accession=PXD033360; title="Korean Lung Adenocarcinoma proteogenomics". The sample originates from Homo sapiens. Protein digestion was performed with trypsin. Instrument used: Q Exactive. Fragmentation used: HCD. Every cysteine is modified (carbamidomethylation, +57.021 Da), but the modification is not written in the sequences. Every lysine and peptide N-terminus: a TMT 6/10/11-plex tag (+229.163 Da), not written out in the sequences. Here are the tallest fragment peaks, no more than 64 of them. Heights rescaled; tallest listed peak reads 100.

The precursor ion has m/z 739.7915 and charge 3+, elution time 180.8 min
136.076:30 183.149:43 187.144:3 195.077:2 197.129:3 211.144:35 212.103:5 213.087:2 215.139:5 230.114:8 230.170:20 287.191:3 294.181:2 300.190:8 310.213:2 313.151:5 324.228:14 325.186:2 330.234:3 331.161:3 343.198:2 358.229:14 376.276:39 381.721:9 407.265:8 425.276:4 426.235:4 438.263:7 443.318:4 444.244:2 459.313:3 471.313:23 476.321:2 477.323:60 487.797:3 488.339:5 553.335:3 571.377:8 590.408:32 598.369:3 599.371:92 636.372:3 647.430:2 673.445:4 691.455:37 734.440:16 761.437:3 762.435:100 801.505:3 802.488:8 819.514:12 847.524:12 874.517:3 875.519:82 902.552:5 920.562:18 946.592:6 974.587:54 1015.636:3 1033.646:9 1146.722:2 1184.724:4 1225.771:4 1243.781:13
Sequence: GALQYLVPILTQTLTK
Probability: 0.99
Next best: none close
PTMs: only the fixed ones
Molecular formula: C98[13C]8H179N21[15N]2O27
Monoisotopic mass: 2216.3550 Da
Mass error: -1.0 ppm
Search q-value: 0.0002
Protein's organism: Homo sapiens
Residues the ladder does not order: none
Marked peaks: 136.076 imm. Y; 183.149 internal PI-CO; 187.144 internal LT-CO; 197.129 internal VP; 211.144 internal PI; 212.103 internal TQ-H2O; 215.139 internal LT; 230.114 internal TQ; 230.170 whole tag; 287.191 b1; 310.213 internal LVP; 313.151 internal TQT-H2O; 324.228 internal PIL; 325.186 internal LTQ-H2O; 330.234 a2; 331.161 internal TQT; 343.198 internal LTQ; 358.229 b2; 376.276 y1; 425.276 internal PILT; 443.318 a3; 444.244 internal LTQT; 459.313 y2-H2O; 471.313 b3; 477.323 y2; 553.335 internal PILTQ; 571.377 a4; 590.408 y3; 599.371 b4; 673.445 y4-H2O; 691.455 y4; 734.440 a5; 762.435 b5; 801.505 y5-H2O; 802.488 y5-NH3; 819.514 y5; 847.524 a6; 875.519 b6; 902.552 y6-H2O; 920.562 y6; 946.592 a7; 974.587 b7; 1015.636 y7-H2O; 1033.646 y7; 1146.722 y8; 1184.724 b9; 1225.771 y9-H2O; 1243.781 y9